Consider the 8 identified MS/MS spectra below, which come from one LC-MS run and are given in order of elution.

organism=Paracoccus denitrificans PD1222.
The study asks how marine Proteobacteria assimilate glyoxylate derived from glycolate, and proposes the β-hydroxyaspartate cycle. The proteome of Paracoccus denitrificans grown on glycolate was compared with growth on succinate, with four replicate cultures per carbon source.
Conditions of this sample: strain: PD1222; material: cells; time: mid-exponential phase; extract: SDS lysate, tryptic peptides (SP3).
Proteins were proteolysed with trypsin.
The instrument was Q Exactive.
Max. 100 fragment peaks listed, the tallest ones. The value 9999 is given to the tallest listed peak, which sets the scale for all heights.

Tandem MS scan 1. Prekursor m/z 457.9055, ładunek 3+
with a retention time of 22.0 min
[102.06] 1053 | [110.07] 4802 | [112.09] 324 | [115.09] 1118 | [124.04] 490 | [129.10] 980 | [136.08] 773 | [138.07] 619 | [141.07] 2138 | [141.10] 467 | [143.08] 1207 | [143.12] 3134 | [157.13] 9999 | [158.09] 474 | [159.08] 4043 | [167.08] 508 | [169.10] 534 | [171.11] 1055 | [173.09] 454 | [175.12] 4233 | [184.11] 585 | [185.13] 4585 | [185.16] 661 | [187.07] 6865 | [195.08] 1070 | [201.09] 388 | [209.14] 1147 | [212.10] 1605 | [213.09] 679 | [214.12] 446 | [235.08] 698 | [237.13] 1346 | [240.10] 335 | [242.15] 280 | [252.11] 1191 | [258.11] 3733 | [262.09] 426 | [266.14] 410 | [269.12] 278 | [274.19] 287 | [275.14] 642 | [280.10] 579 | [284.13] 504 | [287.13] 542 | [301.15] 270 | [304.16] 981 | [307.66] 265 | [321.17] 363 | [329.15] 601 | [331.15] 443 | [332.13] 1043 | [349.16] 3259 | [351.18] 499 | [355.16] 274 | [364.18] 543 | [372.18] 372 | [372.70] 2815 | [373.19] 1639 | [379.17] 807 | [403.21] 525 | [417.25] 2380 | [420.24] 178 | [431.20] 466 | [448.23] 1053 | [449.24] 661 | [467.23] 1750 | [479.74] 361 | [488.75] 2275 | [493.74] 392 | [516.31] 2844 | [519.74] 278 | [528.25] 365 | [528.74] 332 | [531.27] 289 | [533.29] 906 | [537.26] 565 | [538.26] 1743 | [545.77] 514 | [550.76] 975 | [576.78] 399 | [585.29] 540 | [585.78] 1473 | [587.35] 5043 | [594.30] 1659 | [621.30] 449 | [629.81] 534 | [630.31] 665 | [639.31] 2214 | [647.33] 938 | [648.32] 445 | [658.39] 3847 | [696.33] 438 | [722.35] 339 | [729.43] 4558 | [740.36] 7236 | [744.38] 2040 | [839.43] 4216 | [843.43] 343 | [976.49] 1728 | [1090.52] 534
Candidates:
1. LAPNHVTTAYER | 0.99
Mods: none | Calculated monoisotopic mass: 1370.6943 Da | Error: +0.3 ppm | Share of listed intensity explained: 44% | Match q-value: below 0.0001 | Order not fixed by the main ion series: none
Labelled peaks: 175.12: y1; 304.16: y2; 467.23: y3; 538.26: y4; 639.31: y5; 740.36: y6; 839.43: y7; 976.49: y8; 488.75: y8(2+); 1090.52: y9; 545.77: y9(2+); 364.18: y9(3+); 594.30: y10(2+); 629.81: y11(2+); 185.13: b2; 533.29: b5; 158.09: y1-NH3; 287.13: y2-NH3; 621.30: y5-H2O; 722.35: y6-H2O; 479.74: y8-H2O(2+); 537.26: y9-NH3(2+); 585.29: y10-H2O(2+); 585.78: y10-NH3(2+); 157.13: a2; 349.16: internal-PNH; 351.18: internal-NHV; 448.23: internal-PNHV; 102.06: imm. E; 110.07: imm. H; 112.09: imm. R-NH3; 136.08: imm. Y
Another precursor seems to contribute: GEAAAVIER, 2+, precursor 458.25. Ions: 187.07: b2; 258.11: b3; 329.15: b4; 417.25: y3; 516.31: y4; 587.35: y5; 658.39: y6; 729.43: y7

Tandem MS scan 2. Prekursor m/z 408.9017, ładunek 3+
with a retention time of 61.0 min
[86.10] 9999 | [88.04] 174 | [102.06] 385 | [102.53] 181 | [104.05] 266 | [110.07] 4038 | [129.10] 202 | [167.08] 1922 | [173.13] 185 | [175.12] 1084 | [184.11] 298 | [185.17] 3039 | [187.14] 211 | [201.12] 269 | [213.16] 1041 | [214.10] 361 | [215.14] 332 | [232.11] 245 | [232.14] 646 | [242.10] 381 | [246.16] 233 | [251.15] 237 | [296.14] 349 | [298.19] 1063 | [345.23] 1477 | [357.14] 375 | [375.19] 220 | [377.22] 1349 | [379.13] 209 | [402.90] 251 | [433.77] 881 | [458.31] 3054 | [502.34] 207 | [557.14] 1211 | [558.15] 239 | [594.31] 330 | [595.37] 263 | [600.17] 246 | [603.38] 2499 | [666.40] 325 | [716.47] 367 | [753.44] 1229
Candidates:
1. QMVISAHLLGR | 0.99
Mods: none | Calculated monoisotopic mass: 1223.6809 Da | Error: +2.0 ppm | Share of listed intensity explained: 76% | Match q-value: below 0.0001 | Order not fixed by the main ion series: Q1-V3
Labelled peaks: 175.12: y1; 232.14: y2; 345.23: y3; 458.31: y4; 595.37: y5; 298.19: y5(2+); 666.40: y6; 753.44: y7; 377.22: y7(2+); 433.77: y8(2+); 242.10: b2-H2O; 375.19: b7-H2O(2+); 232.11: a2; 402.90: precursor-H2O(3+); 173.13: internal-IS-CO; 185.17: internal-VI-CO; 201.12: internal-IS; 213.16: internal-VI; 251.15: internal-HL; 296.14: internal-SAH; 86.10: imm. L/I; 104.05: imm. M; 110.07: imm. H

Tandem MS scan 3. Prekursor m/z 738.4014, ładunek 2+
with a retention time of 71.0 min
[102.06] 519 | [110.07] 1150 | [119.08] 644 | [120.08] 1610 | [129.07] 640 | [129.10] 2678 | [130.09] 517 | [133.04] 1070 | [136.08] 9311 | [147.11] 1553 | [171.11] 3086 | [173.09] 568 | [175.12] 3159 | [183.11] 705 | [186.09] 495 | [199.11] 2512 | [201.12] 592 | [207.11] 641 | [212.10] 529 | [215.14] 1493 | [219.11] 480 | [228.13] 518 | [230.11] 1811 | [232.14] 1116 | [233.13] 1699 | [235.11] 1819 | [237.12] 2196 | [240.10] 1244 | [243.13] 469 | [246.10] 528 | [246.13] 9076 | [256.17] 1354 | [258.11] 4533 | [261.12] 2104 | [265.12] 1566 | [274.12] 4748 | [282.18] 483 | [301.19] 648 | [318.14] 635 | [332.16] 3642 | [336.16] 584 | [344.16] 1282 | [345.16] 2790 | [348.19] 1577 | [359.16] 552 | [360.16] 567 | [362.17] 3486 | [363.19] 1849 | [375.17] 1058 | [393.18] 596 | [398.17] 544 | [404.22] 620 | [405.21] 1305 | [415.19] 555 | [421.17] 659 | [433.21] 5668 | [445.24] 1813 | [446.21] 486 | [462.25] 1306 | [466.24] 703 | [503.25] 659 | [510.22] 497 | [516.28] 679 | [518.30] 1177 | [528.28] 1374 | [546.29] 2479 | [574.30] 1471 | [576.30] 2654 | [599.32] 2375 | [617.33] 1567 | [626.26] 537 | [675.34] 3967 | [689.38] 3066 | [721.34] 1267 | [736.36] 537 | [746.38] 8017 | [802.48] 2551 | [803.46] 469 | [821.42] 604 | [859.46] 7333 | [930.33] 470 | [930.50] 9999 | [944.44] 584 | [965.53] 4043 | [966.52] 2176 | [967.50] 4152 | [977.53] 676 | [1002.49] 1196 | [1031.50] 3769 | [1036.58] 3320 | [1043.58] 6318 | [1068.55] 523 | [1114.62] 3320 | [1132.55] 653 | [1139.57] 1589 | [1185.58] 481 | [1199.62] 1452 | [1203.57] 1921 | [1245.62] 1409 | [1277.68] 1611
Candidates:
1. TPYALAIATAAQER | 0.90
Mods: none | Calculated monoisotopic mass: 1474.7780 Da | Error: +6.9 ppm | Share of listed intensity explained: 54% | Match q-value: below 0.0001 | Order not fixed by the main ion series: T1-P2, A11-E13
Labelled peaks: 175.12: y1; 503.25: y4; 574.30: y5; 675.34: y6; 746.38: y7; 859.46: y8; 930.50: y9; 1043.58: y10; 1114.62: y11; 1277.68: y12; 199.11: b2; 362.17: b3; 433.21: b4; 546.29: b5; 617.33: b6; 344.16: b3-H2O; 415.19: b4-H2O; 528.28: b5-H2O; 599.32: b6-H2O; 171.11: a2; 405.21: a4; 518.30: a5; 173.09: internal-AT; 207.11: internal-YA-CO; 230.11: internal-QE-CO; 233.13: internal-PY-CO; 235.11: internal-YA; 240.10: internal-QE-H2O; 256.17: internal-ALA; 258.11: internal-QE; 261.12: internal-PY; 332.16: internal-PYA; 348.19: internal-YAL; 445.24: internal-PYAL; 102.06: imm. E; 136.08: imm. Y

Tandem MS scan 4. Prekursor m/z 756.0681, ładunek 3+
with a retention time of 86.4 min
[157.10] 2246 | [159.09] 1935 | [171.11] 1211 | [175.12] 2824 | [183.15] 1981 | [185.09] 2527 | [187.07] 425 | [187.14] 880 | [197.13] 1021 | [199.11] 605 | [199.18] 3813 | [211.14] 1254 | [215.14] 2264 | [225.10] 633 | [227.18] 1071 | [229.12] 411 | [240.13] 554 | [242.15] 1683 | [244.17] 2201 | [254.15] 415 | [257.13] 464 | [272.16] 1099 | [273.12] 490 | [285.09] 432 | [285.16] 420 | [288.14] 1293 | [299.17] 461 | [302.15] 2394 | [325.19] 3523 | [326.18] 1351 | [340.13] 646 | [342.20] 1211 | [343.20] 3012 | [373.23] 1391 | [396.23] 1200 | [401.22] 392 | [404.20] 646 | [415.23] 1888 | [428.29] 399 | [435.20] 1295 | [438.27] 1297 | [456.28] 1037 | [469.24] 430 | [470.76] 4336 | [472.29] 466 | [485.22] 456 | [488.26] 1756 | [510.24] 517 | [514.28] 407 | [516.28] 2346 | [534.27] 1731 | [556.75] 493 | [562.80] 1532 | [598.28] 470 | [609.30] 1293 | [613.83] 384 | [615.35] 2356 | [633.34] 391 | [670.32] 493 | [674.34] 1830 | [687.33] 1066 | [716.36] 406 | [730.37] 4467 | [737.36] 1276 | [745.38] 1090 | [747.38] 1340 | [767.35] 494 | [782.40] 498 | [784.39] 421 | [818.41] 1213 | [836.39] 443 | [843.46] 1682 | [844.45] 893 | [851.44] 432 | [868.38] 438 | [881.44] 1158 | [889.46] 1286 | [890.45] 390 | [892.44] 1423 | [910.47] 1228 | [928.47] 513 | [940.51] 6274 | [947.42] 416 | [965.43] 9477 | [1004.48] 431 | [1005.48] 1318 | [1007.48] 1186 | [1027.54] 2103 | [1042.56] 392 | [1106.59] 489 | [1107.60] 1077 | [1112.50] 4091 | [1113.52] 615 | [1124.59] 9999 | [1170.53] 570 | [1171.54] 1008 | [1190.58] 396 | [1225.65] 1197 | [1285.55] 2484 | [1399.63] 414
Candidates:
1. GAITLAENTGLTPSPLDVTGNPK | 0.99
Mods: none | Calculated monoisotopic mass: 2265.1852 Da | Error: -1.2 ppm | Share of listed intensity explained: 39% | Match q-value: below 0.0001 | Order not fixed by the main ion series: G1-I3, A6-G10, G20-N21, P22-K23
Labelled peaks: 244.17: y2; 415.23: y4; 516.28: y5; 615.35: y6; 730.37: y7; 843.46: y8; 940.51: y9; 470.76: y9(2+); 1027.54: y10; 514.28: y10(2+); 1124.59: y11; 562.80: y11(2+); 1225.65: y12; 242.15: b3; 343.20: b4; 456.28: b5; 928.47: b10; 299.17: y6-H2O(2+); 1106.59: y11-H2O; 325.19: b4-H2O; 438.27: b5-H2O; 910.47: b10-H2O; 428.29: a5; 254.15: internal-TGL-H2O; 272.16: internal-TGL; 273.12: internal-NTG

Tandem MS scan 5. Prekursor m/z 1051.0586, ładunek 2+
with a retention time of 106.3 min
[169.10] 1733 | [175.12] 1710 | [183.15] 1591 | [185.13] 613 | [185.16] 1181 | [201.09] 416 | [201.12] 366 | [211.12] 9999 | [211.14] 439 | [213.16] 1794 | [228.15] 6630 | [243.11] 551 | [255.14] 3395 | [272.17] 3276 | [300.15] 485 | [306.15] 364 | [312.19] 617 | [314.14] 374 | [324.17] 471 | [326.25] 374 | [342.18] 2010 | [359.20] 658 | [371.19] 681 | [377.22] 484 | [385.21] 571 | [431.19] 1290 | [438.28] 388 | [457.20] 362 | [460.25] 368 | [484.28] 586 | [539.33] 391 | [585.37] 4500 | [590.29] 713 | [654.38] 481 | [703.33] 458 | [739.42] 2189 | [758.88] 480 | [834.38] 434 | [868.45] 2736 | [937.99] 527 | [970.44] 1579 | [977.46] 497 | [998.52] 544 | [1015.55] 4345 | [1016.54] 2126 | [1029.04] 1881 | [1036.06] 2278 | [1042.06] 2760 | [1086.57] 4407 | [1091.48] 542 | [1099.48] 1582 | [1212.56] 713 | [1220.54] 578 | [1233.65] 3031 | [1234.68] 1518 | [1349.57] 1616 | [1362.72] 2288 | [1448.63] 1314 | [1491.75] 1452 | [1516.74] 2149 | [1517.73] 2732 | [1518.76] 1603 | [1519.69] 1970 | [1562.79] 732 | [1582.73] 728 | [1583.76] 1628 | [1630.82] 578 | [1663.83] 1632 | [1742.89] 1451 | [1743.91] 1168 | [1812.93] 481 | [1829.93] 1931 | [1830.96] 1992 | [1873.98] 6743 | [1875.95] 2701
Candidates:
1. ARPITAEEFAPFGELLSPR | 0.99
Mods: none | Calculated monoisotopic mass: 2100.1004 Da | Error: +1.1 ppm | Share of listed intensity explained: 66% | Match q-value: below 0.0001 | Order not fixed by the main ion series: A1-R2, P3-I4, F9-A10, P11-E14
Labelled peaks: 175.12: y1; 272.17: y2; 359.20: y3; 585.37: y5; 1015.55: y9; 1233.65: y11; 1362.72: y12; 1491.75: y13; 1562.79: y14; 1663.83: y15; 1873.98: y17; 228.15: b2; 438.28: b4; 539.33: b5; 739.42: b7; 868.45: b8; 1086.57: b10; 1516.74: b14; 758.88: b14(2+); 1742.89: b16; 1829.93: b17; 255.14: y2-NH3; 342.18: y3-NH3; 998.52: y9-NH3; 211.12: b2-NH3; 1812.93: b17-NH3; 1042.06: precursor-H2O(2+); 169.10: internal-AP; 201.09: internal-AE; 201.12: internal-LS; 300.15: internal-GEL; 312.19: internal-PIT; 431.19: internal-PFGE; 1517.73: b14 iso1

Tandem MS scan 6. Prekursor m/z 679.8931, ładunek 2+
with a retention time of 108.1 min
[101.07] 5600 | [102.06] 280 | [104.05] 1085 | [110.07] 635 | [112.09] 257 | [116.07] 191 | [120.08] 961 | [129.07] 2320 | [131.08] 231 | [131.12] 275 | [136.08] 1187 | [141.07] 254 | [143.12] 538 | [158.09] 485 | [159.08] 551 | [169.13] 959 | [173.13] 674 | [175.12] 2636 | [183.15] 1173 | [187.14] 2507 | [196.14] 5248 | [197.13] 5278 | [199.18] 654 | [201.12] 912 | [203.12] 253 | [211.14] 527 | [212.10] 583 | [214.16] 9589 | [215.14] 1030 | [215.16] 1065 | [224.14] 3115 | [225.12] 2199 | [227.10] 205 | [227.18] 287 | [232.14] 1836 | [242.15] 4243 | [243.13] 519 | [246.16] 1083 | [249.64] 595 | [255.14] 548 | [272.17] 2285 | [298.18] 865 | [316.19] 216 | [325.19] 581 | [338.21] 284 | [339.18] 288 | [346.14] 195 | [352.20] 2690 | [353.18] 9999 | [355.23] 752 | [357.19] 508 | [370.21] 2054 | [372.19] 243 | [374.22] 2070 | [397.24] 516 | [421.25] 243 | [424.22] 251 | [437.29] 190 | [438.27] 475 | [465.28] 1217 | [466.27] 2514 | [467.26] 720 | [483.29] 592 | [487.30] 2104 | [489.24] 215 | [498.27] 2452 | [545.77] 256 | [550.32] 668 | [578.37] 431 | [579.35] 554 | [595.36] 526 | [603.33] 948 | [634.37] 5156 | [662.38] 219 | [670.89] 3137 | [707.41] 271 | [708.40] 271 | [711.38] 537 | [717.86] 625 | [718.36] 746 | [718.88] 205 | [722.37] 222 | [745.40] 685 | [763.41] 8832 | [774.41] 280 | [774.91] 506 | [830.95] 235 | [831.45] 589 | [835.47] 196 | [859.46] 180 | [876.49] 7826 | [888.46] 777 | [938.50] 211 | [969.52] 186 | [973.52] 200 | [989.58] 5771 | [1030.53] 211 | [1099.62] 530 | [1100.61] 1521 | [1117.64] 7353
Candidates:
1. QIQLLEFIQAR | 0.99
Mods: none | Calculated monoisotopic mass: 1357.7718 Da | Error: -0.1 ppm | Share of listed intensity explained: 67% | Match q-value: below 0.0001 | Order not fixed by the main ion series: Q1-I2
Labelled peaks: 175.12: y1; 246.16: y2; 374.22: y3; 487.30: y4; 634.37: y5; 763.41: y6; 876.49: y7; 989.58: y8; 1117.64: y9; 242.15: b2; 370.21: b3; 483.29: b4; 158.09: y1-NH3; 357.19: y3-NH3; 745.40: y6-H2O; 859.46: y7-NH3; 1099.62: y9-H2O; 1100.61: y9-NH3; 550.32: y9-H2O(2+); 224.14: b2-H2O; 225.12: b2-NH3; 352.20: b3-H2O; 353.18: b3-NH3; 465.28: b4-H2O; 466.27: b4-NH3; 578.37: b5-H2O; 579.35: b5-NH3; 707.41: b6-H2O; 708.40: b6-NH3; 101.07: a1; 214.16: a2; 670.89: precursor-H2O(2+); 199.18: internal-LL-CO; 227.18: internal-LL; 243.13: internal-LE; 355.23: internal-IQL; 102.06: imm. E; 112.09: imm. R-NH3; 120.08: imm. F

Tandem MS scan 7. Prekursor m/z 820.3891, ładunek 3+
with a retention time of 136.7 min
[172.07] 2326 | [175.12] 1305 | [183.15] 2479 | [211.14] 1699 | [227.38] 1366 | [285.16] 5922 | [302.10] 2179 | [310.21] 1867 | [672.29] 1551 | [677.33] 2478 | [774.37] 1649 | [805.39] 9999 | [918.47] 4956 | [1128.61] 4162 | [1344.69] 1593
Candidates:
1. GDEVEAAWAWTDPIIGAWEAGSK | 0.90
Mods: none | Calculated monoisotopic mass: 2458.1441 Da | Error: +0.6 ppm | Share of listed intensity explained: 68% | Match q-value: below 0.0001 | Order not fixed by the main ion series: G1-E3, V4-A7, W8-W10, T11-D12, P13-I14, G16-A17, W18-K23
Labelled peaks: 677.33: y6; 805.39: y8; 918.47: y9; 1128.61: y11; 1344.69: y13; 302.10: b3; 672.29: b7; 183.15: internal-PI-CO; 211.14: internal-PI

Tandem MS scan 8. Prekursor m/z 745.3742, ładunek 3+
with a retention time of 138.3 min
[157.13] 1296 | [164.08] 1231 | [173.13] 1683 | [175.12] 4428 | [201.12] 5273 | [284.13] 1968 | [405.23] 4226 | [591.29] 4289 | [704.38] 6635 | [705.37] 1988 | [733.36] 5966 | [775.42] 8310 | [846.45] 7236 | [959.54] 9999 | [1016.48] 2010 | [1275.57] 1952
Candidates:
1. RFAAEGTPADC[Carbamidomethyl]VLAAIADVMR | 0.90
Mods: carbamidomethylation on C11 | Calculated monoisotopic mass: 2233.0984 Da | Error: +1.1 ppm | Share of listed intensity explained: 86% | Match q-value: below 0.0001 | Order not fixed by the main ion series: R1-T7, P8-D10, C11-V12, A17-D18, V19-M20
Labelled peaks: 175.12: y1; 405.23: y3; 591.29: y5; 704.38: y6; 775.42: y7; 846.45: y8; 959.54: y9; 733.36: b7; 1016.48: b10; 1275.57: b12; 705.37: a7; 284.13: internal-PAD